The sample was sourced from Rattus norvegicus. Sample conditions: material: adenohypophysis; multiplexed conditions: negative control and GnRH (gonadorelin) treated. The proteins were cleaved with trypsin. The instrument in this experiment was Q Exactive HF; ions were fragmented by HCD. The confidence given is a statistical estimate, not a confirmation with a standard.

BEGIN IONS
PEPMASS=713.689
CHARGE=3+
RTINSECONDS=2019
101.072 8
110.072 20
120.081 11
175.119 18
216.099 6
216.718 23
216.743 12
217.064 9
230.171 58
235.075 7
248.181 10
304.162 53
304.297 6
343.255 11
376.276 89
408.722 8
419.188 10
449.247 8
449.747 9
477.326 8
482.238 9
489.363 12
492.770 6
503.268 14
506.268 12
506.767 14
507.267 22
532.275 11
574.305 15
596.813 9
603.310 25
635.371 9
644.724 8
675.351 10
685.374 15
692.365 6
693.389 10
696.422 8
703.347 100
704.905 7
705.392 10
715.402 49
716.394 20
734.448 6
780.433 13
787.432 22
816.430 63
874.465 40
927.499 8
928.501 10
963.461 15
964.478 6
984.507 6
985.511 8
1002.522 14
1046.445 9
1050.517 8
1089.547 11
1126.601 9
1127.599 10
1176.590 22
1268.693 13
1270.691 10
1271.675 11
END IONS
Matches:
1. [TMT6plex]-ASDAEIM[Oxidation]SSQSALALDER - 0.99
Mods: a TMT 6/10/11-plex tag on the N-terminus and oxidation on M7; Molecular formula: C84[13C]4H148N23[15N]O35S; Monoisotopic mass: 2138.0364 Da; Explained intensity: 51%; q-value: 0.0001; Observed mass: 2138.045 Da
Annotation:
175.119	y1
304.162	y2
419.188	y3
532.275	y4
603.310	y5
716.394	y6
787.432	y7
874.465	y8
1002.522	y9
1089.547	y10
1176.590	y11
503.268	b3
574.305	b4
703.347	b5
816.430	b6
963.461	b7
984.507	y9-H2O
675.351	a5
216.099	int SQ
217.064	int M[Oxidation]S-H2O
235.075	int M[Oxidation]S
101.072	imm. Q
230.171	tag ion